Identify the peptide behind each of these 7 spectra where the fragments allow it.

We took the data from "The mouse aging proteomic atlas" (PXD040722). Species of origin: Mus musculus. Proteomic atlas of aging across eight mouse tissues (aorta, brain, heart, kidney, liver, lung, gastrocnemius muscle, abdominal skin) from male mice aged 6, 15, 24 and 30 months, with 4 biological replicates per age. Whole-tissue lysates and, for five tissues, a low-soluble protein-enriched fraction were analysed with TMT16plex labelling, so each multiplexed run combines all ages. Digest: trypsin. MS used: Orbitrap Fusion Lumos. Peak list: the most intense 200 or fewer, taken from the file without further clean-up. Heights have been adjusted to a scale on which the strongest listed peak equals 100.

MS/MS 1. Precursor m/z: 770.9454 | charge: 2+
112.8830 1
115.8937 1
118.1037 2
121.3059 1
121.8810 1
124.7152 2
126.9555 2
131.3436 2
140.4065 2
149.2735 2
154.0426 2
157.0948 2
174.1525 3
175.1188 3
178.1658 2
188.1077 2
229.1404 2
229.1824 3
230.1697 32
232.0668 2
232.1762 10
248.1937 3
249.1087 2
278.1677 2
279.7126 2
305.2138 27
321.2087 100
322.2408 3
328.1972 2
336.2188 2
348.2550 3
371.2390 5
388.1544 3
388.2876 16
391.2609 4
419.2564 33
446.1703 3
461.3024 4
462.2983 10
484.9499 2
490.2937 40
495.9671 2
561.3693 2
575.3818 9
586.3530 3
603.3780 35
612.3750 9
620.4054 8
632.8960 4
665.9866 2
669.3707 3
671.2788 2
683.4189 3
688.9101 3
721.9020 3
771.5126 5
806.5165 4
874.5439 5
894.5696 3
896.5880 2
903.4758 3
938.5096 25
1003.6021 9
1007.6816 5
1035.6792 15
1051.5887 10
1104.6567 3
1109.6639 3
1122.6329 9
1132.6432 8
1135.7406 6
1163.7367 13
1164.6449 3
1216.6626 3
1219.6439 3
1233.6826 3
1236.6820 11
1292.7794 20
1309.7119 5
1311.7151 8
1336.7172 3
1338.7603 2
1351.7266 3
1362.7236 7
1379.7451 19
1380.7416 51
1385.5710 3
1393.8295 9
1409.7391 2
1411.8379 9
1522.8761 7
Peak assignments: {"249.1087": "y2 +TE", "938.5096": "y5 +K[+304.2071]QE", "1051.5887": "y6 +L", "1122.6329": "y7 +A", "419.2564": "b1 +[+304.2071]-N", "490.2937": "b2 +A", "603.3780": "b3 +L", "1035.6792": "b4 +K[+304.2071]", "1163.7367": "b5 +Q", "1292.7794": "b6 +E", "1393.8295": "b7 +T", "586.3530": "b3-NH3", "688.9101": "b7-NH3^2", "391.2609": "a1", "462.2983": "a2", "575.3818": "a3", "1007.6816": "a4", "1135.7406": "a5", "305.2138": "tag ion"}
Proposed sequence: [+304.2071]-NALK[+304.2071]QETE
Reliability: secure
Modified residues: a TMTpro tag on the N-terminus and a TMTpro tag on K4
Calculated mass: 1539.8754 Da
Cleavages seen: 7 of 7
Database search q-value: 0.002
Neutral mass: 1539.876 Da
Order taken from the database: none

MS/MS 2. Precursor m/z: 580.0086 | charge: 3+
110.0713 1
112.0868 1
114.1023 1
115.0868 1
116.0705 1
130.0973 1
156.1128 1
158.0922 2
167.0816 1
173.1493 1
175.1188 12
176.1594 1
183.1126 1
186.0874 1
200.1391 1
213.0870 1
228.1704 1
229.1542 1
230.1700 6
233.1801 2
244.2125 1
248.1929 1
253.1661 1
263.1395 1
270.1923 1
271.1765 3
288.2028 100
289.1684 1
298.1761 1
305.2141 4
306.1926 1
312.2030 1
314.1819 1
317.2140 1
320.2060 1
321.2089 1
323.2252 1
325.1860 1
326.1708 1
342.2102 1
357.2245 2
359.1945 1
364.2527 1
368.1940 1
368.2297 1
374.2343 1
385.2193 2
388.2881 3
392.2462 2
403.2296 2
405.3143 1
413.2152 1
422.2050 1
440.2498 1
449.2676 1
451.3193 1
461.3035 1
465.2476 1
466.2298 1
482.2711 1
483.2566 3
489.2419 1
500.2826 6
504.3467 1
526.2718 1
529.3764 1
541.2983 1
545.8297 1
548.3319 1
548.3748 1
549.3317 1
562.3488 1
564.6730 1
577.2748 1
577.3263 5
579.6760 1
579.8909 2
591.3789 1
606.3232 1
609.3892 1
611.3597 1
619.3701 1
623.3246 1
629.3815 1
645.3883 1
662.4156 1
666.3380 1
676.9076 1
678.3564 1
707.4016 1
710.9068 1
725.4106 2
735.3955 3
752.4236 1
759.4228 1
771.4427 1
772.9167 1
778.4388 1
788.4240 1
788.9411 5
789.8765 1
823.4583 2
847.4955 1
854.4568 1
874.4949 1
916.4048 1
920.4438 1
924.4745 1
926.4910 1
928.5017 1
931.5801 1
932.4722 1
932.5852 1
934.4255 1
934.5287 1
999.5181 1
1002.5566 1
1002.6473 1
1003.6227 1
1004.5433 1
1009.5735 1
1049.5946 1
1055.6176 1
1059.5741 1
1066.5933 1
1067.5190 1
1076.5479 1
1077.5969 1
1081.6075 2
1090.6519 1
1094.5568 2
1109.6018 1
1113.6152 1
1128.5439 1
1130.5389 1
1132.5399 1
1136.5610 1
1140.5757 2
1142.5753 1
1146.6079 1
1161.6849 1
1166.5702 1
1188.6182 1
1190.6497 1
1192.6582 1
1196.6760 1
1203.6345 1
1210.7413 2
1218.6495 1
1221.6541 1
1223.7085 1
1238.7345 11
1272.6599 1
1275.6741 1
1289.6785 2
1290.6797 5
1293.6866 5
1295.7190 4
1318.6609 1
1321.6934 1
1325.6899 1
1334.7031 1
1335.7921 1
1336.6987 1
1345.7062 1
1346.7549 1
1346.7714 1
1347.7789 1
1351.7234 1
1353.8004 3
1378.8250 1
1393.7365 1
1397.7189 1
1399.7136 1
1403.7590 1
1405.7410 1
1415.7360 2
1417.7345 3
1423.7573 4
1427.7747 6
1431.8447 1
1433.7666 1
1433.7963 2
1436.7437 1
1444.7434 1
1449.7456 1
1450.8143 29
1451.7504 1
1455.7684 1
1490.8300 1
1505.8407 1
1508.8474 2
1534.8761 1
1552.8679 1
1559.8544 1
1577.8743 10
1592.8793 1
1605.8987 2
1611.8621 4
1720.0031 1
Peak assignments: {"175.1188": "y1 +R", "288.2028": "y2 +L", "403.2296": "y3 +N[+0.9840]", "500.2826": "y4 +P", "1003.6227": "y6 +AK[+304.2071]", "1090.6519": "y7 +S", "545.8297": "y7^2", "1161.6849": "y8 +A", "1346.7714": "y10 +GQ", "392.2462": "b1 +[+304.2071]-S", "449.2676": "b2 +G", "577.3263": "b3 +Q", "735.3955": "b5 +AS", "1238.7345": "b7 +AK[+304.2071]", "1335.7921": "b8 +P", "1450.8143": "b9 +N[+0.9840]", "158.0922": "y1-NH3", "270.1923": "y2-H2O", "271.1765": "y2-NH3", "385.2193": "y3-H2O", "482.2711": "y4-H2O", "483.2566": "y4-NH3", "788.4240": "b6-H2O", "611.3597": "b7-NH3^2", "1433.7963": "b9-NH3", "364.2527": "a1", "549.3317": "a3", "707.4016": "a5", "1210.7413": "a7", "186.0874": "GQ internal", "213.0870": "PN[+0.9840] internal", "326.1708": "PN[+0.9840]L internal", "504.3467": "AK[+304.2071] internal", "591.3789": "SAK[+304.2071] internal", "645.3883": "K[+304.2071]PN[+0.9840] internal", "662.4156": "ASAK[+304.2071] internal", "112.0868": "imm R-NH3", "305.2141": "tag ion", "1347.7789": "y10 iso1"}
Proposed sequence: [+304.2071]-SGQASAK[+304.2071]PN[+0.9840]LR
Reliability: secure
Modified residues: a TMTpro tag on the N-terminus, a TMTpro tag on K7 and deamidation on N9
Calculated mass: 1737.0030 Da
Cleavages seen: 9 of 10
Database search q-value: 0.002
Neutral mass: 1737.004 Da
Order taken from the database: A6-K7

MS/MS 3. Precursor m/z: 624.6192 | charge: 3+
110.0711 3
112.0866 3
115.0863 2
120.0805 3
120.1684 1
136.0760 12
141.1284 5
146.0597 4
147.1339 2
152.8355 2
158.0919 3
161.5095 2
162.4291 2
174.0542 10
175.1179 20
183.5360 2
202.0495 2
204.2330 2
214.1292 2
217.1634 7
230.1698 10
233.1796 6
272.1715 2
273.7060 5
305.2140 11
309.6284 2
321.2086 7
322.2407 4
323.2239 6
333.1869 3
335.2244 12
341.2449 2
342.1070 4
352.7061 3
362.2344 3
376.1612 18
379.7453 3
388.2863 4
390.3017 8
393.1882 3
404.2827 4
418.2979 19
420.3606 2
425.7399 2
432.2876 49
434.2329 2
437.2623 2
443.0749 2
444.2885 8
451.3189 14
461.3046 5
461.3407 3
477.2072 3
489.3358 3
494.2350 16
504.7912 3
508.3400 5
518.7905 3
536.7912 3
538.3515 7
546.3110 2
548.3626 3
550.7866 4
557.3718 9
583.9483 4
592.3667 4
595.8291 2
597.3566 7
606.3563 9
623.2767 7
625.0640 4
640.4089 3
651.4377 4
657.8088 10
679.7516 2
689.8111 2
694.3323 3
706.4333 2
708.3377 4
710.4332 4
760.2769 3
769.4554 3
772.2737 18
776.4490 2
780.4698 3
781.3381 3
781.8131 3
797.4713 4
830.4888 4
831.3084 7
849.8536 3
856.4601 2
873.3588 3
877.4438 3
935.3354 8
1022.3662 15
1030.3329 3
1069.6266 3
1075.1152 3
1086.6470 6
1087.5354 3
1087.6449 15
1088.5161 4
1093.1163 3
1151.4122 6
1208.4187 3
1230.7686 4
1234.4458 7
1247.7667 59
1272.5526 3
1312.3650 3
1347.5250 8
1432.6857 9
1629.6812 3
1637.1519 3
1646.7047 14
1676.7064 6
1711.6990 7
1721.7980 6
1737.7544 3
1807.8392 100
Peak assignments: {"175.1179": "y1 +R", "393.1882": "y2 +W[+31.9898]", "494.2350": "y3 +T", "772.2737": "y5 +C[+45.9877]E", "935.3354": "y6 +Y", "1022.3662": "y7 +S", "1151.4122": "y8 +E", "425.7399": "b4^2", "550.7866": "b6^2 +SY", "689.8111": "b8^2 +C[+45.9877]E", "158.0919": "y1-NH3", "376.1612": "y2-NH3", "477.2072": "y3-NH3", "1234.4458": "y9-CH4SO", "1347.5250": "y10-CH4SO", "557.3718": "b2-NH3", "352.7061": "b3-NH3^2", "112.0866": "imm R-NH3", "136.0760": "imm Y", "305.2140": "tag ion"}
Proposed sequence: [+304.2071]-RLM[+15.9949]ESYC[+45.9877]ETW[+31.9898]R
Reliability: uncertain
Neutral mass: 1870.836 Da

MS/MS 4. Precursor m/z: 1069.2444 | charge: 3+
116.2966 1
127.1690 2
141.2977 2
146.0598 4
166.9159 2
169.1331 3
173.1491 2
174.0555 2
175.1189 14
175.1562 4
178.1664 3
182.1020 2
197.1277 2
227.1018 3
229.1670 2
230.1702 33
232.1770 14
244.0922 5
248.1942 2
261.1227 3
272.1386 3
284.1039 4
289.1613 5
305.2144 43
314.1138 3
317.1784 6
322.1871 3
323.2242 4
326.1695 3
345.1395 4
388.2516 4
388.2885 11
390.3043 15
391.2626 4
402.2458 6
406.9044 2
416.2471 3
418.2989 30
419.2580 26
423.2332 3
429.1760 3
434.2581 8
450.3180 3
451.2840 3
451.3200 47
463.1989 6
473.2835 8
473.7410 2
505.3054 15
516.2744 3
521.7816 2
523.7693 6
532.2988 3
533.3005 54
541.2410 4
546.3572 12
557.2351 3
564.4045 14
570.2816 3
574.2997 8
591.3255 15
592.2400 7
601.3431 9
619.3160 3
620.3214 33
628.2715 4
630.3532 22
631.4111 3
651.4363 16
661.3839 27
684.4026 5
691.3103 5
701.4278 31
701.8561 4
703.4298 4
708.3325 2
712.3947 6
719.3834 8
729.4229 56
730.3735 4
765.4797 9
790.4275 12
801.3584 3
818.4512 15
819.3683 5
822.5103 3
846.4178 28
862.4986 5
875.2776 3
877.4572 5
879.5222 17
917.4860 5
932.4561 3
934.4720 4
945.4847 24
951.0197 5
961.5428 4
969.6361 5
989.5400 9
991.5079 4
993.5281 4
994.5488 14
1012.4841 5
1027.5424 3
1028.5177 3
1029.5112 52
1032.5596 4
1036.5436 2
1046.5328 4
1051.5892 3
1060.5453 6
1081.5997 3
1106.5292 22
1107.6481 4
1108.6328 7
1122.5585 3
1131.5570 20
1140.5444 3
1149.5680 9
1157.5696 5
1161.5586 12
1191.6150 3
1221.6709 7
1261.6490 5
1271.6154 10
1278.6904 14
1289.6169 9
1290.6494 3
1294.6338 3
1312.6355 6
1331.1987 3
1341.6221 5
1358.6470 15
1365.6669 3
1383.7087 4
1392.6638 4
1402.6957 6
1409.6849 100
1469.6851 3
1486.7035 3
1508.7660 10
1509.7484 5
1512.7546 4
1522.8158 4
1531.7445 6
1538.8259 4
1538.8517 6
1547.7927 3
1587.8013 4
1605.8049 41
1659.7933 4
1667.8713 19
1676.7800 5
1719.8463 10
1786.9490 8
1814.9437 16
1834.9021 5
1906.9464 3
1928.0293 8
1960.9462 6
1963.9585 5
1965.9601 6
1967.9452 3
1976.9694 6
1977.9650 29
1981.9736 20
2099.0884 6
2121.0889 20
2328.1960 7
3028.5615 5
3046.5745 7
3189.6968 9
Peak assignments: {"451.3200": "y1 +K[+304.2071]", "564.4045": "y2 +L", "651.4363": "y3 +S", "765.4797": "y4 +N", "879.5222": "y5 +N", "994.5488": "y6 +D", "1221.6709": "y8 +NL", "1278.6904": "y9 +G", "1538.8517": "y11 +FL", "418.2989": "b1 +[+304.2071]-I", "546.3572": "b2 +Q", "661.3839": "b3 +D", "790.4275": "b4 +E", "877.4572": "b5 +S", "934.4720": "b6 +G", "991.5079": "b7 +G", "1106.5292": "b8 +D", "1538.8259": "b9 +K[+304.2071]", "1667.8713": "b10 +E", "1814.9437": "b11 +F", "1928.0293": "b12 +L", "2099.0884": "b14 +GN", "862.4986": "y5-NH3", "390.3043": "a1", "1786.9490": "a11", "822.5103": "K[+304.2071]EFL internal", "305.2144": "tag ion"}
Proposed sequence: [+304.2071]-IQDESGGDK[+304.2071]EFLGNLDNNSLK[+304.2071]
Reliability: secure
Modified residues: a TMTpro tag on the N-terminus, a TMTpro tag on K9 and a TMTpro tag on K21
Calculated mass: 3204.7084 Da
Cleavages seen: 20 of 20
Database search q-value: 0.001
Neutral mass: 3204.711 Da
Order taken from the database: none

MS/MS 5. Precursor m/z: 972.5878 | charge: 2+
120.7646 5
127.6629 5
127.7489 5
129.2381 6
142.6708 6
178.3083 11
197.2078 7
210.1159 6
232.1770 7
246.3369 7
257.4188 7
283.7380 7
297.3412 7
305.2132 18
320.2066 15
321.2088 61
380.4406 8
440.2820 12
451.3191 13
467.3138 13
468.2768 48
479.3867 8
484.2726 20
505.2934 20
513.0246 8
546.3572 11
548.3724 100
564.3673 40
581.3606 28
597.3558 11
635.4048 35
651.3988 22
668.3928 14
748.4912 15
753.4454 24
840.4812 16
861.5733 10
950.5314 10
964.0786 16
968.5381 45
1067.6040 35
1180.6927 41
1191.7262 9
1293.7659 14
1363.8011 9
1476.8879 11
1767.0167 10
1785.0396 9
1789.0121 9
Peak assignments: {"451.3191": "y1 +K[+304.2071]", "564.3673": "y2 +P[+15.9949]", "651.3988": "y3 +S", "1191.7262": "y8", "1363.8011": "y10 +AT", "1476.8879": "y11 +L", "468.2768": "b1 +[+304.2071]-Y", "581.3606": "b2 +L", "753.4454": "b4 +AT", "840.4812": "b5 +S", "968.5381": "b6 +Q", "1067.6040": "b7 +V", "1180.6927": "b8 +L", "1293.7659": "b9 +L", "546.3572": "y2-H2O", "950.5314": "b6-H2O", "440.2820": "a1", "964.0786": "precursor-NH3^2", "305.2132": "tag ion"}
Proposed sequence: [+304.2071]-YLATSQVLLSP[+15.9949]K[+304.2071]
Reliability: favoured
Neutral mass: 1943.161 Da

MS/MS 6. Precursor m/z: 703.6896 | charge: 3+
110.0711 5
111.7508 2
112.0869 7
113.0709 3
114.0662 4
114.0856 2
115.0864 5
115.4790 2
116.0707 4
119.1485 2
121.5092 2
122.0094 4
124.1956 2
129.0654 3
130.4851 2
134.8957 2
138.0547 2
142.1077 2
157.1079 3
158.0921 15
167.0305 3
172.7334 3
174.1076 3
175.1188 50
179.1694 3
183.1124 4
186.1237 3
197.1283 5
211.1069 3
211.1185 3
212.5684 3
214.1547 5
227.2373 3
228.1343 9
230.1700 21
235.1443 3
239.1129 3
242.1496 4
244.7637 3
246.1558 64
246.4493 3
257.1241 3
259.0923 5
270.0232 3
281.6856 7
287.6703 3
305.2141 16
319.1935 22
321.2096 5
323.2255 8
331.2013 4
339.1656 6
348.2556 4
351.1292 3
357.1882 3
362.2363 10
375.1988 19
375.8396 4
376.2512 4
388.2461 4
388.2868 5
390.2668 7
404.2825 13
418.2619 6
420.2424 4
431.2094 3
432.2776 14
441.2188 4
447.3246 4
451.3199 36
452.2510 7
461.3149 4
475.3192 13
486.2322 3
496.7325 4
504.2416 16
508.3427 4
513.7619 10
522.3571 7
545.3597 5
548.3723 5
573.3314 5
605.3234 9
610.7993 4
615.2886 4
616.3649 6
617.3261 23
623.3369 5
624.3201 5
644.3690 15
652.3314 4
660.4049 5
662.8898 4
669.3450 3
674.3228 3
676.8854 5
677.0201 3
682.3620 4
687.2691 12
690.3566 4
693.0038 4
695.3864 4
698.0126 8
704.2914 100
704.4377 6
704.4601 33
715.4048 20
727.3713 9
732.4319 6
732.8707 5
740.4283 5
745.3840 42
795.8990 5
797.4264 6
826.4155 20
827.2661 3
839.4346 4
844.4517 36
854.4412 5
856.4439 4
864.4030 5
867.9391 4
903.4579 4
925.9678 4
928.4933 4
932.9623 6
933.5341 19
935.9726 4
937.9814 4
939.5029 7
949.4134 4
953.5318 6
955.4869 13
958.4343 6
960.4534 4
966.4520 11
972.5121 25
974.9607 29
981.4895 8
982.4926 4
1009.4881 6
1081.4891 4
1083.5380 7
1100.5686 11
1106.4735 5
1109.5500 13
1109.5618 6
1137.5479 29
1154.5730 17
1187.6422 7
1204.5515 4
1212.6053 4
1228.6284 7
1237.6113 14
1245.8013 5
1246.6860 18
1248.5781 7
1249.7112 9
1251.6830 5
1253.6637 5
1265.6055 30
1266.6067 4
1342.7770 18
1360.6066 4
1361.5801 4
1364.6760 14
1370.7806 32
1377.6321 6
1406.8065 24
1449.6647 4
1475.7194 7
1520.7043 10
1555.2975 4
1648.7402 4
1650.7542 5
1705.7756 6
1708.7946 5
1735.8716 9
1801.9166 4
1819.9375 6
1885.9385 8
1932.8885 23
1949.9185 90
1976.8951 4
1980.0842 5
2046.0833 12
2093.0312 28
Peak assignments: {"175.1188": "y1 +R", "246.1558": "y2 +A", "375.1988": "y3 +E", "504.2416": "y4 +E", "617.3261": "y5 +I", "745.3840": "y6 +Q", "844.4517": "y7 +V", "972.5121": "y8 +Q", "1100.5686": "y9 +Q", "1228.6284": "y10 +Q", "1377.6321": "y11 +C[+45.9877]", "1648.7402": "y14 +EAA", "461.3149": "b1 +[+304.2071]-R", "331.2013": "b3^2 +EA", "732.4319": "b4 +A", "441.2188": "b5^2 +C[+45.9877]", "1009.4881": "b6 +Q", "1137.5479": "b7 +Q", "1265.6055": "b8 +Q", "1364.6760": "b9 +V", "867.9391": "b12^2 +QIE", "157.1079": "y1-H2O", "158.0921": "y1-NH3", "357.1882": "y3-H2O", "486.2322": "y4-H2O", "727.3713": "y6-H2O", "955.4869": "y8-NH3", "1083.5380": "y9-NH3", "1360.6066": "y11-NH3", "573.3314": "b2-NH3", "644.3690": "b3-NH3", "715.4048": "b4-NH3", "864.4030": "b5-NH3", "496.7325": "b6-NH3^2", "1248.5781": "b8-NH3", "674.3228": "b9-NH3^2", "704.4377": "a4", "981.4895": "a6", "1109.5500": "a7", "1237.6113": "a8", "698.0126": "precursor-NH3^3", "112.0869": "imm R-NH3", "305.2141": "tag ion", "982.4926": "a6 iso1", "1266.6067": "b8 iso1"}
Proposed sequence: [+304.2071]-REAAC[+45.9877]QQQVQIEEAR
Reliability: probable
Neutral mass: 2108.047 Da

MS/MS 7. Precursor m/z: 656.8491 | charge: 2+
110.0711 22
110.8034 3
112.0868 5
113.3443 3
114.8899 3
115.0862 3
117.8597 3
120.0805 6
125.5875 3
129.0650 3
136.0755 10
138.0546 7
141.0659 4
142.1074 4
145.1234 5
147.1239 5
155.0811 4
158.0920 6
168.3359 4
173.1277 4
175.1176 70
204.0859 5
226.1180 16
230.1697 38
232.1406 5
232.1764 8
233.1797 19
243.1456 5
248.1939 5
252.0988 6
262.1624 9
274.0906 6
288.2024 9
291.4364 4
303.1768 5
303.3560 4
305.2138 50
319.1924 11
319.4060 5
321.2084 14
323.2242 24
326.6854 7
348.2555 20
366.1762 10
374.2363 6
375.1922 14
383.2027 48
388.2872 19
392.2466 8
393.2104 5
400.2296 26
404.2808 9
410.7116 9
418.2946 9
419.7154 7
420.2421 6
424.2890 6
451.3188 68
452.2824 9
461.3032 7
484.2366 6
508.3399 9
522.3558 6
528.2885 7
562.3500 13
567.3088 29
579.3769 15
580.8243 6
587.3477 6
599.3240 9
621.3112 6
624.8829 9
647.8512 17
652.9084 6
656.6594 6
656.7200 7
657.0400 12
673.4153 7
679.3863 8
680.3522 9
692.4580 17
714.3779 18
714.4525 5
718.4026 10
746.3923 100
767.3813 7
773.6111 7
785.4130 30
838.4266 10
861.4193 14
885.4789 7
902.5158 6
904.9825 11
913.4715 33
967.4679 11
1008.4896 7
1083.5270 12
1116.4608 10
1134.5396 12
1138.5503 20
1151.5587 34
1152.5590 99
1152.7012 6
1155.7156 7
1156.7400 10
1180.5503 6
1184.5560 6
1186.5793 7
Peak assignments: {"175.1176": "y1 +R", "303.1768": "y2 +Q", "400.2296": "y3 +P", "528.2885": "y4 +Q", "599.3240": "y5 +A", "746.3923": "y6 +F", "861.4193": "y7 +D", "452.2824": "b1 +[+304.2071]-F", "567.3088": "b2 +D", "714.3779": "b3 +F", "785.4130": "b4 +A", "913.4715": "b5 +Q", "158.0920": "y1-NH3", "383.2027": "y3-NH3", "424.2890": "a1", "885.4789": "a5", "647.8512": "precursor-H2O^2", "112.0868": "imm R-NH3", "120.0805": "imm F", "305.2138": "tag ion"}
Proposed sequence: [+304.2071]-FDFAQPQR
Reliability: probable
Modified residues: a TMTpro tag on the N-terminus
Calculated mass: 1311.6896 Da
Cleavages seen: 7 of 7
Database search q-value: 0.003
Neutral mass: 1311.684 Da
Order taken from the database: none